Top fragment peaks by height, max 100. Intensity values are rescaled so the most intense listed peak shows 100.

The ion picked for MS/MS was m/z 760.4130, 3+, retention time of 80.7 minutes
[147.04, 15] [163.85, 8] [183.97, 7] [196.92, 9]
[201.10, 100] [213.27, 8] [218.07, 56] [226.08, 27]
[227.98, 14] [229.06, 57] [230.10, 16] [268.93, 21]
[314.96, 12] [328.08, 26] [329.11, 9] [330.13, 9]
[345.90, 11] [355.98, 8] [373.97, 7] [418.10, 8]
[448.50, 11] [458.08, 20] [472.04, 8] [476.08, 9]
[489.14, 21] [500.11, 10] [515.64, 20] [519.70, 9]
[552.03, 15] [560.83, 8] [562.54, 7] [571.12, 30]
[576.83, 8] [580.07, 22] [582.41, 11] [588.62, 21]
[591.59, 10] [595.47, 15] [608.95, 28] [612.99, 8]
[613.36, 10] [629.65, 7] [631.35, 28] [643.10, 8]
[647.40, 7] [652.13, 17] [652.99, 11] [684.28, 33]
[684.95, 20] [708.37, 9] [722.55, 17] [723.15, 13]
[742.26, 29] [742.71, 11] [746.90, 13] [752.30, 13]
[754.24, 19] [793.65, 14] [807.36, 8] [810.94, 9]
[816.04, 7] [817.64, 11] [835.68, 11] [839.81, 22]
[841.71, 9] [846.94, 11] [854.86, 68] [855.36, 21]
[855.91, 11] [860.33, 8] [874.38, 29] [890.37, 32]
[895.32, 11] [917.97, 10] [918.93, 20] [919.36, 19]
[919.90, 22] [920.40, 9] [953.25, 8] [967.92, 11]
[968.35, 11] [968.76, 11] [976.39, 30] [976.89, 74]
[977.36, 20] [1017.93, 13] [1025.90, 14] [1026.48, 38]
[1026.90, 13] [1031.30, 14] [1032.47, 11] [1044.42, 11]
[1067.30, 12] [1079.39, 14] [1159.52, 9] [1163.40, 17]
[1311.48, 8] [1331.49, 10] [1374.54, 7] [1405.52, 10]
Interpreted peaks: 147.04 (y1), 201.10 (a2), 218.07 (y2), 229.06 (b2), 328.08 (b3), 330.13 (y3-NH3), 418.10 (y4), 489.14 (y5), 500.11 (b5), 515.64 (y11++), 560.83 (b11++), 571.12 (b6), 631.35 (y7), 684.28 (y21+++), 742.26 (y15++ or y8-NH3), 816.04 (b16-H2O++), 854.86 (y17++), 860.33 (b17++), 874.38 (y9), 890.37 (y18++), 918.93 (y19++), 976.89 (y20++), 1026.48 (y21++), 1067.30 (b22++), 1159.52 (y12)
Best candidate: DLVDGAPKPVKEGVDKAAAAEAK [almost certain]
Calculated monoisotopic mass: 2278.2169 Da | Mass error: +0.1 ppm | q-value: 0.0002 | Organism: Cupriavidus necator

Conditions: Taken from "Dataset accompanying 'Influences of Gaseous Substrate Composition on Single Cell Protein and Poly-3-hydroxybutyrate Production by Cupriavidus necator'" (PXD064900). Sample organism: Cupriavidus necator H16. Sample details: strain: H16 (ATCC 17699); material: cell pellet; medium: defined minimal medium DSM 55 modified. Proteins were cut into peptides with trypsin. Which instrument? Orbitrap Fusion Lumos. Expect fragment mass errors of up to 0.5 m/z.